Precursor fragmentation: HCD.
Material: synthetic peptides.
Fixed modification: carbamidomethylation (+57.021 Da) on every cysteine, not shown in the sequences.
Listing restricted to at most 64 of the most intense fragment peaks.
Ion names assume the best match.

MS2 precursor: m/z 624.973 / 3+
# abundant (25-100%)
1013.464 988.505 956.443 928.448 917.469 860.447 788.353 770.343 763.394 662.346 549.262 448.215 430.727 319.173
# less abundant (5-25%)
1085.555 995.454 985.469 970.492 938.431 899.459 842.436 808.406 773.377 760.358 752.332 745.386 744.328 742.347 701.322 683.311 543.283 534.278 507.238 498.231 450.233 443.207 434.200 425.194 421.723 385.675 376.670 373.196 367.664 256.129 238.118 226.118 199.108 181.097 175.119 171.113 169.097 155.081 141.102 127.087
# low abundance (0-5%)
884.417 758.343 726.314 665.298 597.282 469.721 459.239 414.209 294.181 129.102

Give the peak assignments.
y1+ = 175.119; y3+ = 319.173; y4+ = 448.215; y5+ = 549.262; y6+ = 662.346; y7+ = 763.394; y8+ = 860.447; y8++ = 430.727; y9+ = 917.469; y9++ = 459.239; y10+ = 988.505; y11+ = 1085.555; y11++ = 543.283; y16++ = 808.406; b3+ = 414.209; b6+ = 701.322; b7+ = 788.353; b8++ = 443.207; b9+ = 956.443; b10+ = 1013.464; b10++ = 507.238; y7-H2O+ = 745.386; y7-H2O++ = 373.196; y8-H2O+ = 842.436; y8-H2O++ = 421.723; y9-H2O+ = 899.459; y9-H2O++ = 450.233; y10-H2O+ = 970.492; y11-H2O++ = 534.278; b6-H2O+ = 683.311; b7-H2O+ = 770.343; b7-H2O++ = 385.675; b8-H2O++ = 434.200; b9-H2O+ = 938.431; b9-H2O++ = 469.721; b10-H2O+ = 995.454; b10-H2O++ = 498.231; b12-H2O++ = 597.282; a7+ = 760.358; a9+ = 928.448; a10+ = 985.469; int GP-CO = 127.087; int PA-CO = 141.102; int GP = 155.081; int PA = 169.097; int PT-CO = 171.113; int PT-H2O = 181.097; int PT = 199.108; int PAG = 226.118; int SPA-H2O = 238.118; int SPA = 256.129

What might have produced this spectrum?
EQREGTSPAGPTLTEGSR (confidence 99%)

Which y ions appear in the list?
y1, y3, y4, y5, y6, y7, y8, y9, y10, y11 and y16.

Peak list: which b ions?
b3, b6, b7, b8, b9 and b10.